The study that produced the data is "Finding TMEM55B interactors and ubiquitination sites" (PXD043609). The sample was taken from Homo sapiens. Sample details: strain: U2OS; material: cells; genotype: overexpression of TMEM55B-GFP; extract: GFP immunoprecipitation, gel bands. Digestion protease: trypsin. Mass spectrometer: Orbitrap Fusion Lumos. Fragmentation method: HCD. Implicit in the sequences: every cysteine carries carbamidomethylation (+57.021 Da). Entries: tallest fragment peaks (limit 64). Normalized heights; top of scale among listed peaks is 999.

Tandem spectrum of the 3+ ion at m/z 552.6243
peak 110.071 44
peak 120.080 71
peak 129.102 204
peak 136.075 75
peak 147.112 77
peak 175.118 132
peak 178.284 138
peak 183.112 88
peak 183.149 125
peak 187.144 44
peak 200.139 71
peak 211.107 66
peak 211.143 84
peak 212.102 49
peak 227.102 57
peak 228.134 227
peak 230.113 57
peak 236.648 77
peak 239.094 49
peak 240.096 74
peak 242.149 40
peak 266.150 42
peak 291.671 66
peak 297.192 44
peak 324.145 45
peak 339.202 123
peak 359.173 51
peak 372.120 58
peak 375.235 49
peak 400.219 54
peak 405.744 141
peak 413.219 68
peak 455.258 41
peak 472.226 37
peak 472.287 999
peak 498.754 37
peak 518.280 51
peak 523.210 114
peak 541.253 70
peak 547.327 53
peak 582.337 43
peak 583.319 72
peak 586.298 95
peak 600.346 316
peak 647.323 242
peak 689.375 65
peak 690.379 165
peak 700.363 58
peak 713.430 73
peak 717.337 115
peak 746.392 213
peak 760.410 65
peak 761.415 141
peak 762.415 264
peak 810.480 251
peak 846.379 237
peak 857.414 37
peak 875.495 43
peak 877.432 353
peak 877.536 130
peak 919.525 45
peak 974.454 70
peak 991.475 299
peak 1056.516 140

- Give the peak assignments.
  175.118: y1, 375.235: y3, 472.287: y4, 236.648: y4^2, 600.346: y5, 713.430: y6, 810.480: y7, 405.744: y7^2, 200.139: b2, 400.219: b4, 586.298: b5, 717.337: b6, 359.173: b6^2, 846.379: b7, 1056.516: b9, 455.258: y4-NH3, 228.134: y4-NH3^2, 582.337: y5-H2O, 583.319: y5-NH3, 291.671: y5-H2O^2, 183.112: b2-NH3, 183.149: internal-PL-CO, 211.143: internal-PL, 227.102: internal-EP, 242.149: internal-LQ, 339.202: internal-PLQ

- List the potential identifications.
  AKEAWMEPLQPTVR
Match confidence: very high